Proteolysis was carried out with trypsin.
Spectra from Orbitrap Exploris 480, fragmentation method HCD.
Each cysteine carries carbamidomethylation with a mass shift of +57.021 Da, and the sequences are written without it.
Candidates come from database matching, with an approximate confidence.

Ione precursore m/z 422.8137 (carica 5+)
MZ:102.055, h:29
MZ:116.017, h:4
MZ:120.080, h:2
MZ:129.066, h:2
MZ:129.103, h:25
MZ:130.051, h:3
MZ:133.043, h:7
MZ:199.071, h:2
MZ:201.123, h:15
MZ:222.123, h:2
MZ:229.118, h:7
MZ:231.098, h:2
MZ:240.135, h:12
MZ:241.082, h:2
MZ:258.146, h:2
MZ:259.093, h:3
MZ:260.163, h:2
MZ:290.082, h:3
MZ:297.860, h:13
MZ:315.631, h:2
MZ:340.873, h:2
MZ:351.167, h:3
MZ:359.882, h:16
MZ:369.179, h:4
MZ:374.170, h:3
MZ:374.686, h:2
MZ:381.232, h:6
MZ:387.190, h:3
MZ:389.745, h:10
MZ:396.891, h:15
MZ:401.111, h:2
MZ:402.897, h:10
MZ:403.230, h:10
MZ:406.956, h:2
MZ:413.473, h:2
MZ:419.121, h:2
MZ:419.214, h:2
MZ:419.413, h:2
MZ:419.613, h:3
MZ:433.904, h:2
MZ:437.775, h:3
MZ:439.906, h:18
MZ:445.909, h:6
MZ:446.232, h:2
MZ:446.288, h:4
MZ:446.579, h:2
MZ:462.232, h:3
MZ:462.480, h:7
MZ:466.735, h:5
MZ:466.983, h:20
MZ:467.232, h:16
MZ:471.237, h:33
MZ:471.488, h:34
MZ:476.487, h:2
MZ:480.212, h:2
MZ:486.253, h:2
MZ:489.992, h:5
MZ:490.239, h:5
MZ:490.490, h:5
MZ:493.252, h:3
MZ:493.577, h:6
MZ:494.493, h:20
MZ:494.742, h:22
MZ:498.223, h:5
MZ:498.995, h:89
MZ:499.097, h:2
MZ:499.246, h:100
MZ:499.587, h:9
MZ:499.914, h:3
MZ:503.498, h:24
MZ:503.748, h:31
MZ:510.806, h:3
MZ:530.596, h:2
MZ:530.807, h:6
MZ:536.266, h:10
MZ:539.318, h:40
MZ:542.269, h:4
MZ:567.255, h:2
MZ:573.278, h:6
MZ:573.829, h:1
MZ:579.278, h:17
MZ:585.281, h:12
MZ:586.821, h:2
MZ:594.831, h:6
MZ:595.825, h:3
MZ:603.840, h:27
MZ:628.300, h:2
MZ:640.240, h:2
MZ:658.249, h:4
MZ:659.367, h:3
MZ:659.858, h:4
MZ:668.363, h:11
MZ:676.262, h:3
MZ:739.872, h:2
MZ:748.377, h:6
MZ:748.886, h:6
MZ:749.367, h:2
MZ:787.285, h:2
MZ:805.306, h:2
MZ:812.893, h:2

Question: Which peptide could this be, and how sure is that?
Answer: VEKEECEEGEIPRPRPR (prob. 99%)

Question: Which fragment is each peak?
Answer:
389.745  y6²⁺
260.163  y6³⁺
446.288  y7²⁺
297.860  y7³⁺
510.806  y8²⁺
340.873  y8³⁺
539.318  y9²⁺
359.882  y9³⁺
603.840  y10²⁺
402.897  y10³⁺
668.363  y11²⁺
445.909  y11³⁺
748.377  y12²⁺
499.246  y12³⁺
812.893  y13²⁺
542.269  y13³⁺
585.281  y14³⁺
229.118  b2
486.253  b4
381.232  y6-NH3²⁺
437.775  y7-NH3²⁺
530.807  y9-NH3²⁺
594.831  y10-H2O²⁺
659.858  y11-NH3²⁺
739.872  y12-NH3²⁺
201.123  a2
419.214  precursor-H2O⁵⁺
419.413  precursor-NH3⁵⁺
369.179  internal-EKE-H2O
387.190  internal-EKE
401.111  internal-EEC-H2O
419.121  internal-EEC
102.055  immonium E
133.043  immonium C(cam)
403.230  y10³⁺+i
419.613  precursor-NH3⁵⁺+i

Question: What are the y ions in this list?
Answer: y6, y7, y8, y9, y10, y11, y12, y13 and y14.

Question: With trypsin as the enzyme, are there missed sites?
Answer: No cut occurred after K3, so the count is 1.